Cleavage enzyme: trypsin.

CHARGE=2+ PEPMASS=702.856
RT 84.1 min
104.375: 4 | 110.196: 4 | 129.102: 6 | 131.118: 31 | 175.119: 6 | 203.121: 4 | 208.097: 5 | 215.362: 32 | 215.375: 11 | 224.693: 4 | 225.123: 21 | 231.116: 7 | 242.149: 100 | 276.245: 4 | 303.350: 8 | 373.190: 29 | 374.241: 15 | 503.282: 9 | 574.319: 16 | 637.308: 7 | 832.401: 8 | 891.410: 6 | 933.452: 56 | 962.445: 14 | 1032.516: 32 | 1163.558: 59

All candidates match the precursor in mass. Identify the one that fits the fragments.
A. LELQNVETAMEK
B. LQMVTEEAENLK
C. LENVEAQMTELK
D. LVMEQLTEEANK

It is B, LQMVTEEAENLK.

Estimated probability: 99%
Fragment assignments: {"b2": 242.149, "y10": 1163.558, "y8": 933.452, "y9": 1032.516, "b3": 373.190, "b2-NH3": 225.123, "y5": 574.319, "y3": 374.241, "y4": 503.282, "y7": 832.401, "internal MV": 231.116, "y11-H2O^2+": 637.308, "y1-H2O": 129.102, "internal MV-CO": 203.121}